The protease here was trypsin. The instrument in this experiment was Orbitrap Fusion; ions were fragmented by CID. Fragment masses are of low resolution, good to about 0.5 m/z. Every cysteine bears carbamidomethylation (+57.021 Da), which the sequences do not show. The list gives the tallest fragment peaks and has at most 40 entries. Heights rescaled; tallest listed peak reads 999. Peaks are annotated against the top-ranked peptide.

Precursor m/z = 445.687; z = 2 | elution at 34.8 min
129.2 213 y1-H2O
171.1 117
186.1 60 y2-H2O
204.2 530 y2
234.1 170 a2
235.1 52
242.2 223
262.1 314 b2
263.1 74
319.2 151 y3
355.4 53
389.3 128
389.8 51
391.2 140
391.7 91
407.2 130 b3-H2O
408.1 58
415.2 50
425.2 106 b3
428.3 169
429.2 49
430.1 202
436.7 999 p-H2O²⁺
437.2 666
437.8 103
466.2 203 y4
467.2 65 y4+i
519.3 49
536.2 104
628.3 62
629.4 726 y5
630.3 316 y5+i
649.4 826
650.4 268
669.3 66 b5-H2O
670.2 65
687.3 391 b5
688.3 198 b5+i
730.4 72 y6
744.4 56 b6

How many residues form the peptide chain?
Length: 7 residues.

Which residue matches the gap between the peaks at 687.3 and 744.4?
Taking the difference yields 57.1, in agreement with glycine (G), residue mass 57.0.

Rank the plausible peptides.
CTYFDGK
Chance of being right: 0.99

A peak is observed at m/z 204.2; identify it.
The signal at m/z 204.2 corresponds to y2, namely the last 2 residues (GK), charge 1+.